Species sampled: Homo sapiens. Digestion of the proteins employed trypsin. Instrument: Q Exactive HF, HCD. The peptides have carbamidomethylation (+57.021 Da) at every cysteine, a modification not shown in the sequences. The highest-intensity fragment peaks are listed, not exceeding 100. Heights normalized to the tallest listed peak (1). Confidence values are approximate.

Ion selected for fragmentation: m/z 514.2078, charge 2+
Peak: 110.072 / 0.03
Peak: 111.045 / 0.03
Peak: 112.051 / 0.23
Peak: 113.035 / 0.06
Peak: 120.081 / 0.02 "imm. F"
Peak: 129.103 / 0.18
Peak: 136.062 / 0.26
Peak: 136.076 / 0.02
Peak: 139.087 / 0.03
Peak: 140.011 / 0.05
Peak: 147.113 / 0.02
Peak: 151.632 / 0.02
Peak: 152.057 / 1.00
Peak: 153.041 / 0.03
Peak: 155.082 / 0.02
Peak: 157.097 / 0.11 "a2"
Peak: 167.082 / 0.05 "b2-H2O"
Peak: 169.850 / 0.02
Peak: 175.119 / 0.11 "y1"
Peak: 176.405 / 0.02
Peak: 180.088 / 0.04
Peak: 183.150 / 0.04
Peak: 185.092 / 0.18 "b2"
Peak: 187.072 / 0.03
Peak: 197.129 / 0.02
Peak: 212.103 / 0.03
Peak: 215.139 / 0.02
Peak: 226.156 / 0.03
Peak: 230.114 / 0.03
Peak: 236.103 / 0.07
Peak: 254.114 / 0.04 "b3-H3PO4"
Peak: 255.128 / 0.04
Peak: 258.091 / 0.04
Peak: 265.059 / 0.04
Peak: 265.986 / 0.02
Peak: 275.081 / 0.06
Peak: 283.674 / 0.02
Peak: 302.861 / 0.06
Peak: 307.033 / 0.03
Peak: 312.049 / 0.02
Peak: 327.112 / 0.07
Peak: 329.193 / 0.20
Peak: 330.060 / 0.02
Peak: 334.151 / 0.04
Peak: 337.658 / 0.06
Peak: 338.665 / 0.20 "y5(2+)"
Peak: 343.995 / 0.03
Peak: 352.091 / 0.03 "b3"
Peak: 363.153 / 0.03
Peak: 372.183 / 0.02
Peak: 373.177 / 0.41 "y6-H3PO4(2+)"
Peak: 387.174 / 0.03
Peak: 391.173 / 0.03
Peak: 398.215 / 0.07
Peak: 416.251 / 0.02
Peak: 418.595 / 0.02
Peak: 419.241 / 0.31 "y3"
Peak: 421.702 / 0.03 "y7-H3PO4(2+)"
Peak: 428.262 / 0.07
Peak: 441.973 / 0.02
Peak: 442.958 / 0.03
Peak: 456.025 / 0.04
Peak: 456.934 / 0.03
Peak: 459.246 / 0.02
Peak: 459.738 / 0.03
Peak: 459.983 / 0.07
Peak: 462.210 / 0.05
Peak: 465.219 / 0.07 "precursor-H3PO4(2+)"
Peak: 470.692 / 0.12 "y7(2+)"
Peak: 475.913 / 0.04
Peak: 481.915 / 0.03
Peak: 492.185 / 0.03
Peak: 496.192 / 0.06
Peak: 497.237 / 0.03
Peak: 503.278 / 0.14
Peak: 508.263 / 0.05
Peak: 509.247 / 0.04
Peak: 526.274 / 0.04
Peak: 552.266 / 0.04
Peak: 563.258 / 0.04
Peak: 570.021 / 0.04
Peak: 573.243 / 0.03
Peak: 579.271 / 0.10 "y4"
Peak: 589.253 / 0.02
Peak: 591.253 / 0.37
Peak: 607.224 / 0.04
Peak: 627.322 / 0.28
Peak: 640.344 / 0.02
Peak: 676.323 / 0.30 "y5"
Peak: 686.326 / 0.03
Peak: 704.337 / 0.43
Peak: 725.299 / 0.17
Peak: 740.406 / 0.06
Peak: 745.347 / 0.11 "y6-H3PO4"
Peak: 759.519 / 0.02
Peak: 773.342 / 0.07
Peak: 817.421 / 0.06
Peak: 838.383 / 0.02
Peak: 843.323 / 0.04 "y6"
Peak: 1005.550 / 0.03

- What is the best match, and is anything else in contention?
  1. SPS(+79.97)PCPFR [0.99]

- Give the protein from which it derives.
  Inositol-trisphosphate 3-kinase B (ITPKB, P27987), residues 174 to 181.

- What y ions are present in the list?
  y1, y3, y4, y5, y6 and y7.

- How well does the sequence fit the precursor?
  Taking 514.2070 as the calculated m/z, the error equals +1.6 ppm.

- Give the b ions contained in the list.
  b2 and b3.